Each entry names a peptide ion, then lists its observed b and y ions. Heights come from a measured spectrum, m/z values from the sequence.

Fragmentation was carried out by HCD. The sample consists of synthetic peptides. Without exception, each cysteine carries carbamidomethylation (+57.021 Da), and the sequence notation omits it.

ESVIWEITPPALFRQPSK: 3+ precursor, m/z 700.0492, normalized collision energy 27
835.457 | 100 [y14++]
570.830 | 99 [y10++]
742.417 | 61 [y13++]
621.354 | 44 [y11++]
316.150 | 32 [b3]
677.896 | 26 [y12++]
891.999 | 24 [y15++]
1140.652 | 24 [y10]
1043.600 | 8 [y9]
217.082 | 7 [b2]
522.303 | 5 [y9++]
1241.700 | 5 [y11]
331.198 | 4 [y3]
615.314 | 4 [b5]
762.426 | 4 [y6]
744.356 | 3 [b6]
941.533 | 3 [y16++]
875.510 | 2 [y7]
1354.784 | 2 [y12]
147.113 | 1 [y1]
946.547 | 1 [y8]

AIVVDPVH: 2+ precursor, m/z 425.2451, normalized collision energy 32
156.077 | 100 [y1]
352.198 | 76 [y3]
185.128 | 44 [b2]
467.225 | 33 [y4]
665.362 | 32 [y6]
566.293 | 24 [y5]
255.145 | 11 [y2]
284.197 | 7 [b3]

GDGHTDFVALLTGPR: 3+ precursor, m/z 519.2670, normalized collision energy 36
430.241 | 100 [y4]
543.325 | 69 [y5]
329.193 | 40 [y3]
727.446 | 39 [y7]
900.385 | 35 [b9]
656.409 | 33 [y6]
730.279 | 33 [b7]
829.348 | 23 [b8]
583.211 | 13 [b6]
175.119 | 10 [y1]
1013.469 | 10 [b10]
272.172 | 6 [y2]
367.136 | 6 [b4]
468.184 | 4 [b5]
365.643 | 1 [b7++]
450.696 | 1 [b9++]
826.515 | 1 [y8]